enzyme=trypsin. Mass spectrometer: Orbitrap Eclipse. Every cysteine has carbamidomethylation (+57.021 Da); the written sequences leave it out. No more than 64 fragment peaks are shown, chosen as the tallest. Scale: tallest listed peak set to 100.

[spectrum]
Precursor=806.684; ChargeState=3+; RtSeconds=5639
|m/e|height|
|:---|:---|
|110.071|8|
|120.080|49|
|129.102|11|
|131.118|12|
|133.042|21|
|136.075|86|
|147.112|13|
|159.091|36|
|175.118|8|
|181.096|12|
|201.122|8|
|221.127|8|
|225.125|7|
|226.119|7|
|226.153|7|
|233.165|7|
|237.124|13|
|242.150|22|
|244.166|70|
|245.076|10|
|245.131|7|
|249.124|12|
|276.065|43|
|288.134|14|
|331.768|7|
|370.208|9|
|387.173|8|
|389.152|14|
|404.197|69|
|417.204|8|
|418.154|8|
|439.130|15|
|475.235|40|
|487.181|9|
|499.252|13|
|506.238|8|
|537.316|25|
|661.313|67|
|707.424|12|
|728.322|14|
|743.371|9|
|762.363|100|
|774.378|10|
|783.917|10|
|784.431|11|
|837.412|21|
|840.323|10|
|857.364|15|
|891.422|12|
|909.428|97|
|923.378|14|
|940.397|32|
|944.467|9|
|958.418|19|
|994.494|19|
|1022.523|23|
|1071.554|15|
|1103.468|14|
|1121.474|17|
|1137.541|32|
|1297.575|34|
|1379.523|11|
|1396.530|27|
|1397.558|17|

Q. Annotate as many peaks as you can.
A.
mz,ion
762.363,y6
909.428,y7
136.075,imm Y
244.166,y2
404.197,y3
661.313,y5
120.080,imm F
276.065,CD internal
475.235,y4
159.091,imm W
1297.575,y10
940.397,b8-H2O
1137.541,y9
1396.530,b11
1022.523,y8
242.150,b2
133.042,imm C(cam)
958.418,b8
1121.474,b9
439.130,YCD internal
857.364,b7
288.134,TW internal
1103.468,b9-H2O
728.322,b6
389.152,CDL internal
499.252,b4
147.112,y1
891.422,y7-H2O
249.124,FT internal
1379.523,b11-NH3
129.102,y1-H2O
245.076,DE internal
370.208,b3
487.181,QEND internal
418.154,WAC internal
387.173,y3-NH3
221.127,FT-CO internal
506.238,FTWA internal
225.125,b2-NH3
226.153,y2-H2O

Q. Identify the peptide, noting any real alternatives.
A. LQQENDETYCDLFTWACPK
Estimated probability: 99%
Close rivals: -

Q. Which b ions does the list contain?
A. b2, b3, b4, b6, b7, b8, b9 and b11.

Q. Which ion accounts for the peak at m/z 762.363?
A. The peak at m/z 762.363 is assigned to y6, which represents the last 6 residues (TWACPK), charge 1+.

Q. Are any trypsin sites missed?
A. None were missed.